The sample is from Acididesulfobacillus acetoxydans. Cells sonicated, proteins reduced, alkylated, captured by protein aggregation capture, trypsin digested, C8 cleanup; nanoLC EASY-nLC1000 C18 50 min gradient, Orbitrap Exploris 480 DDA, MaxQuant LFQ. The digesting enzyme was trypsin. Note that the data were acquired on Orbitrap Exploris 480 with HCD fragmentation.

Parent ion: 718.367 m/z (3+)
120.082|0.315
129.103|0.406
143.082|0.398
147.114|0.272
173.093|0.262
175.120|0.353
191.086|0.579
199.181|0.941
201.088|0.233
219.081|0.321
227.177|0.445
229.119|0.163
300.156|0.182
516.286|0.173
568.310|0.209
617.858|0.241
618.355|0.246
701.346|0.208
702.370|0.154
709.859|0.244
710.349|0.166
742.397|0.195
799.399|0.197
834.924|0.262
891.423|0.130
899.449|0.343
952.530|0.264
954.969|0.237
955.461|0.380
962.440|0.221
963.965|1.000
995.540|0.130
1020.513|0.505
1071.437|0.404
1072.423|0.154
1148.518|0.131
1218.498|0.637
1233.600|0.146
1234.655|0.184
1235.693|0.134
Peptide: ILEEADEETKKEYSDILK
Probability: 90%
Close rivals: none in contention
Elemental formula: C94H153N21O36
Monoisotopic mass: 2152.0787 Da
Bond coverage: 7 of 17
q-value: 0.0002
Species: Acididesulfobacillus acetoxydans
Precursor neutral mass: 2152.079 Da
Order not fixed by the main ion series: D6-K10, K11-L17
Peak identities: 147.114 [y1] | 995.540 [y8] | 799.399 [y13^2] | 834.924 [y14^2] | 899.449 [y15^2] | 963.965 [y16^2] | 1020.513 [y17^2] | 227.177 [b2] | 129.103 [y1-18] | 954.969 [y16-18^2] | 955.461 [y16-17^2] | 199.181 [a2]